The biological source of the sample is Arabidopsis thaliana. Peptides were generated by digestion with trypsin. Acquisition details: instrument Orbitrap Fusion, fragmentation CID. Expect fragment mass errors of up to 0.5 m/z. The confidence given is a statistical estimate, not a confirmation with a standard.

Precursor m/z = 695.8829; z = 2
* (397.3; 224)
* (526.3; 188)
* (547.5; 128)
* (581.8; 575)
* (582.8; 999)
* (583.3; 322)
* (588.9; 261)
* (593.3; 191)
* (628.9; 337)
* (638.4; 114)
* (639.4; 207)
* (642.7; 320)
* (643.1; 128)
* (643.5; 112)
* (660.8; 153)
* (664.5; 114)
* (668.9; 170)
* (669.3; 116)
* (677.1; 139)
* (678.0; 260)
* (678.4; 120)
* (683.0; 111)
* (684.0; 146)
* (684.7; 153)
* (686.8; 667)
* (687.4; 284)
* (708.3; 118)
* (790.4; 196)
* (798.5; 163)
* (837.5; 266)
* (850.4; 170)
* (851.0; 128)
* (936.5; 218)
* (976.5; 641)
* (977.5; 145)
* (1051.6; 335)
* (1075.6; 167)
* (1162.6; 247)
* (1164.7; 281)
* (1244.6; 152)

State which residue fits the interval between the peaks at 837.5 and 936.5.
A difference of 99.0 is observed; it matches valine (V), residue mass 99.1.

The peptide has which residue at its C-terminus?
K, that is, lysine.

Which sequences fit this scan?
LILDVEDFKNGK [high]

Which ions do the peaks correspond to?
593.3 y5
708.3 y6
837.5 y7
936.5 y8
1051.6 y9
1164.7 y10
582.8 y10++
639.4 y11++
798.5 b7
1244.6 b11
526.3 y9++ or a5
686.8 precursor-H2O++

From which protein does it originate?
Biotin carboxylase, chloroplastic (CAC2, O04983), residues 496 to 507 (shared; other genes: 4).

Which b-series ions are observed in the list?
b7 and b11.

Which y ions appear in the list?
y5, y6, y7, y8, y9, y10 and y11.